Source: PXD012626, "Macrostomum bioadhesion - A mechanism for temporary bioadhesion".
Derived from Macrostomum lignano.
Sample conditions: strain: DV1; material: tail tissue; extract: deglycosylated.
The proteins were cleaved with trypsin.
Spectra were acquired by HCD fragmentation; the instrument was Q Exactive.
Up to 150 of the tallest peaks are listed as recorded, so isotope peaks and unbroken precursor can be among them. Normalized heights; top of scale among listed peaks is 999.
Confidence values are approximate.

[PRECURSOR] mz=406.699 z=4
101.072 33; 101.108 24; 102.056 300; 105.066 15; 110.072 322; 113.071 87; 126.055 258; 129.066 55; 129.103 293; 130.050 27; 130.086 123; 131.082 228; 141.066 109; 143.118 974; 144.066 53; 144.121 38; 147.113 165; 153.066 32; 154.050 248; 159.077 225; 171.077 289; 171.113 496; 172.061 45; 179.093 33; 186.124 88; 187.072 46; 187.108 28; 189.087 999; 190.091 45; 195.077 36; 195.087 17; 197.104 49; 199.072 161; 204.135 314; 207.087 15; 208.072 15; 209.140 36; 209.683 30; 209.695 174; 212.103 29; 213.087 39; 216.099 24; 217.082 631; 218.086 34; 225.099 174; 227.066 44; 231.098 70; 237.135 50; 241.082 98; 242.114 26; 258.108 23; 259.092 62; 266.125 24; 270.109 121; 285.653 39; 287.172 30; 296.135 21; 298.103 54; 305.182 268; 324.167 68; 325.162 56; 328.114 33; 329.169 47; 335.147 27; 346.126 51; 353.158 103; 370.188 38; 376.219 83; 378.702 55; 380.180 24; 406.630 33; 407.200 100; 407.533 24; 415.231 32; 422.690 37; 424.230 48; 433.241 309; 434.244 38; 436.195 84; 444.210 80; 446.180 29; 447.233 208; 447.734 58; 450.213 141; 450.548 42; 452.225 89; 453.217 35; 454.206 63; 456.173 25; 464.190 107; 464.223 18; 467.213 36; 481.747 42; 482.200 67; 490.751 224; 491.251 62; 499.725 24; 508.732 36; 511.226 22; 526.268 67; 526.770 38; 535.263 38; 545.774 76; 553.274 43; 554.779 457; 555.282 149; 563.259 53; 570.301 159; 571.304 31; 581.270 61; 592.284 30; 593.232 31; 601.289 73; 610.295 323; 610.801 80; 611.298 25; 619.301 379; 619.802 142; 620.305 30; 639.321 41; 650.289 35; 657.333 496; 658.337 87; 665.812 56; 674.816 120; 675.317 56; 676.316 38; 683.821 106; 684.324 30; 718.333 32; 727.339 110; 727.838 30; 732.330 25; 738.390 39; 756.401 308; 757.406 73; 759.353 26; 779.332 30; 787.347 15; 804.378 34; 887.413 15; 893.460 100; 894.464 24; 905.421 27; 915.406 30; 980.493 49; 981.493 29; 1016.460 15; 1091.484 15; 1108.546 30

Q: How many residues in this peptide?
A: Length: 17 residues.

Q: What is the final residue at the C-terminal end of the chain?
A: K = lysine.

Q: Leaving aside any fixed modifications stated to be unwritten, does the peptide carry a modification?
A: No, there is none to report.

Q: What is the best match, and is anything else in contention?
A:
1) VASEEGASHVSHGATGK	very high

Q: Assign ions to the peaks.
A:
internal GA-CO: 101.072
immonium K: 101.108
immonium E: 102.056
immonium H: 110.072
internal GA: 129.066
y1-H2O: 129.103
y1-NH3: 130.086
internal AS-CO: 131.082
internal AS-H2O: 141.066
a2: 143.118
a2 iso1: 144.121
y1: 147.113
internal AS: 159.077
b2: 171.113
y2-H2O: 186.124
internal EG: 187.072
y2-NH3: 187.108
internal SE-CO: 189.087
internal SE-CO iso1: 190.091
internal HG: 195.087
internal SH-CO: 197.104
internal SE-H2O: 199.072
y2: 204.135
internal SH-H2O: 207.087
internal HV-CO: 209.140
internal GAS: 216.099
internal SE: 217.082
internal SE iso1: 218.086
internal SH: 225.099
internal EE-CO: 231.098
internal HV: 237.135
internal EE-H2O: 241.082
internal EGA: 258.108
internal EE: 259.092
internal HGA: 266.125
y6++: 285.653
y3-H2O: 287.172
internal ASH: 296.135
y3: 305.182
internal SHV: 324.167
internal SEE-H2O: 328.114
y7++: 329.169
internal SEE: 346.126
internal GASH: 353.158
y12+++: 370.188
y4: 376.219
y8++: 378.702
y5-H2O: 415.231
y5: 433.241
y5 iso1: 434.244
y9++: 447.233
y9++ iso1: 447.734
y10-H2O++: 481.747
y10++: 490.751
y10++ iso1: 491.251
y11++: 526.268
y11++ iso1: 526.770
y12-H2O++: 545.774
y6-NH3: 553.274
y12++: 554.779
y12++ iso1: 555.282
y6: 570.301
y6 iso1: 571.304
y13-H2O++: 610.295
y13-H2O++ iso1: 610.801
y13-H2O++ iso2: 611.298
y13++: 619.301
y13++ iso1: 619.802
y13++ iso2: 620.305
y7-H2O: 639.321
y7: 657.333
y7 iso1: 658.337
y14-H2O++: 674.816
y14-H2O++ iso1: 675.317
y14++: 683.821
y14++ iso1: 684.324
y15-H2O++: 718.333
y15++: 727.339
y15++ iso1: 727.838
y8-H2O: 738.390
y8: 756.401
y8 iso1: 757.406
y9: 893.460
y9 iso1: 894.464
y10: 980.493
y10 iso1: 981.493
y12: 1108.546

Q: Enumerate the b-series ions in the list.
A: b2.